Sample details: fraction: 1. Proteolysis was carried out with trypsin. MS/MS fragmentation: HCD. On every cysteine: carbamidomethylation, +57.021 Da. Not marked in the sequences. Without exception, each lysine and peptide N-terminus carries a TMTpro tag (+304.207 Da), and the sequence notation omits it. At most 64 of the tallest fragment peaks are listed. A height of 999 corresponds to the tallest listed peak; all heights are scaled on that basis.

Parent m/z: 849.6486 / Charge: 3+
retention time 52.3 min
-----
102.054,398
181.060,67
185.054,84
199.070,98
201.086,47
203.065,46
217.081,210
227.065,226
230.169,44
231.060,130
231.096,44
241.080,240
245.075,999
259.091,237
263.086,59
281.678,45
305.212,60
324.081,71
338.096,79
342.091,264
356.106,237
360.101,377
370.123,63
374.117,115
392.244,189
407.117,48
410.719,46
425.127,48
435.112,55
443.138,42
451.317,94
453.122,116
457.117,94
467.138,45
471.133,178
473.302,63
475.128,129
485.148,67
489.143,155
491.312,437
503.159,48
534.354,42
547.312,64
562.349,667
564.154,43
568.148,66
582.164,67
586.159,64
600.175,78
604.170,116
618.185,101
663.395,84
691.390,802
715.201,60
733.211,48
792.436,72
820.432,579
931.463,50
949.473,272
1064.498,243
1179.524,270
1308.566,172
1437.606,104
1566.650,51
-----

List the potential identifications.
{"SVAEEEDDEEEDEDDEDED": 0.99}

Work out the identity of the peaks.
102.054 (imm. E), 201.086 (internal AE), 203.065 (internal DD-CO), 231.060 (internal DD), 231.096 (internal EE-CO), 241.080 (internal EE-H2O), 245.075 (y2-H2O), 259.091 (internal EE), 263.086 (y2), 305.212 (cleaved tag), 356.106 (internal EED-H2O), 360.101 (y3-H2O), 374.117 (internal EED), 392.244 (b1), 473.302 (b2-H2O), 475.128 (internal DEDD), 489.143 (y4-H2O), 491.312 (b2), 503.159 (internal EEED), 534.354 (a3), 562.349 (b3), 604.170 (y5-H2O), 663.395 (a4), 691.390 (b4), 792.436 (a5), 820.432 (b5), 931.463 (b6-H2O), 949.473 (b6), 1064.498 (b7), 1179.524 (b8), 1308.566 (b9), 1437.606 (b10), 1566.650 (b11)

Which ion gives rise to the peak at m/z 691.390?
Ion b4 is the peak at m/z 691.390: the first 4 residues (SVAE), charge 1+.

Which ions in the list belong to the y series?
y2.

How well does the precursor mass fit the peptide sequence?
From the calculated m/z, 849.6497, an error of -1.3 ppm follows.

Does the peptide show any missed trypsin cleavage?
No missed sites.